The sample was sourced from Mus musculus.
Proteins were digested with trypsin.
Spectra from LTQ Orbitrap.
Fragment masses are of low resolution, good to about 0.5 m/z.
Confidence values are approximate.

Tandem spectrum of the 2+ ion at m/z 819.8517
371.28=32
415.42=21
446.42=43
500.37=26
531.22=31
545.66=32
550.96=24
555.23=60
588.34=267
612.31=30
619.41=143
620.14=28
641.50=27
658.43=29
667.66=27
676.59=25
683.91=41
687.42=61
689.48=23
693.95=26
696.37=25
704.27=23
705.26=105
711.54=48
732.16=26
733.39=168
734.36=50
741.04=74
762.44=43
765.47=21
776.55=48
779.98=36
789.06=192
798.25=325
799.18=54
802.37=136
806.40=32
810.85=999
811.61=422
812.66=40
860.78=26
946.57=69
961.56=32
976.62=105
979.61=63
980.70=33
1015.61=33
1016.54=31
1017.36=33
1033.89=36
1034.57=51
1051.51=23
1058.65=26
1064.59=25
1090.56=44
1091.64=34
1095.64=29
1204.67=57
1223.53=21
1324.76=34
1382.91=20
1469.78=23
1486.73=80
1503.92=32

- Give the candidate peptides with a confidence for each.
  ASFENNC(cam)EVGC(cam)FAK(+6), 99%

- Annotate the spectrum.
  {"y3 +FAK(+6)": 371.28, "y5 +GC(cam)": 588.34, "y6 +V": 687.42, "y8 +C(cam)E": 976.62, "y10 +NN": 1204.67, "y12^2 +FE": 741.04, "b9": 1051.51, "b13": 1486.73, "b7-NH3": 806.40, "b9-NH3": 1034.57, "b13-NH3": 1469.78, "precursor-H2O^2": 810.85}

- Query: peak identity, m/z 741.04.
  You are looking at y12^2 at m/z 741.04, which corresponds to the last 12 residues (FENNCEVGCFAK), charge 2+.

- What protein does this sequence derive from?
  Eukaryotic translation initiation factor 6 (Eif6, O55135), residues 5 to 18.

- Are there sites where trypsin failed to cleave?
  It has none.